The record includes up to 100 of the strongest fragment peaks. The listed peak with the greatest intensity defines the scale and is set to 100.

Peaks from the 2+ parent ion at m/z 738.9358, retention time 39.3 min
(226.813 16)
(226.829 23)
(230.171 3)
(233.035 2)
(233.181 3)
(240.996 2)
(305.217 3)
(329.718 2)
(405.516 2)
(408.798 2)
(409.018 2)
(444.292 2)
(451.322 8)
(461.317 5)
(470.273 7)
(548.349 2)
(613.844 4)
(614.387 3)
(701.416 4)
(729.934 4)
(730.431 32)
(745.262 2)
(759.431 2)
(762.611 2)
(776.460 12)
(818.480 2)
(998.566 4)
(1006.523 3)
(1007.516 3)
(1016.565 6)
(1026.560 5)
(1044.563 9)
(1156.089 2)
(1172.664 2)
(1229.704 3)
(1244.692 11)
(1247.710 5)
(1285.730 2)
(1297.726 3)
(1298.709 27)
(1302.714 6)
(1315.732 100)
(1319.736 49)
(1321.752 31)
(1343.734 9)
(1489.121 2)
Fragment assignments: y1 at 451.322; y2 at 614.387; y3 at 701.416; y6 at 1016.565; b1 at 461.317; b2 at 548.349; b4 at 776.460; b6 at 1026.560; y6-H2O at 998.566; b4-NH3 at 759.431; precursor-H2O++ at 729.934; precursor-NH3++ at 730.431; cleaved tag at 305.217
What it could be:
- (tmtpro)-RSVESYK(tmtpro) (confidence 98%)
Modified residues: a TMTpro tag on the N-terminus and a TMTpro tag on K7; Chemical formula: C53[13C]14H111N13[15N]4O19; Mass error: -1.5 ppm; Share of listed intensity explained: 21%; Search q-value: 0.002; Neutral mass: 1475.857 Da

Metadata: The peptides come from proteins digested with trypsin. Acquisition was done on Orbitrap Fusion Lumos.